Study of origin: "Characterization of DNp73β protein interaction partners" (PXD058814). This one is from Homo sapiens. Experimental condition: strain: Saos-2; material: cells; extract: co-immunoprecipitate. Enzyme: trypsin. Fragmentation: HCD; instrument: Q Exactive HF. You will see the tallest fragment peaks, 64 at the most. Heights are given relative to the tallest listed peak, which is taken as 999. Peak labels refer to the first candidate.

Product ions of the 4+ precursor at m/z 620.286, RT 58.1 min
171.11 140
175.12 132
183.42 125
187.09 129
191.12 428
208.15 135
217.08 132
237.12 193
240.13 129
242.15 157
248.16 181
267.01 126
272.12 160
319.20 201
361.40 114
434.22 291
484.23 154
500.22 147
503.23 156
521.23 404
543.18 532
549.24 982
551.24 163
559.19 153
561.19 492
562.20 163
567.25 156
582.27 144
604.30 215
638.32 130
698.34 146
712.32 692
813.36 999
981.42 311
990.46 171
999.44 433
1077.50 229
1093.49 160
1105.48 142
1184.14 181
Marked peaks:
- 248.16: y2 +TK
- 319.20: y3 +A
- 434.22: y4 +D
- 549.24: y5 +D
- 712.32: y6 +Y
- 813.36: y7 +T
- 999.44: y8 +W
- 500.22: y8^2
- 638.32: b5
- 981.42: y8-H2O
- 191.12: a2
- 272.12: internal-GVD
Hits:
* AFKQYANDNGVDGVWTYDDATK | 90%
Modifications: none | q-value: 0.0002 | Residues whose order the peaks leave open: A1-Y5, A6-V14, T21-K22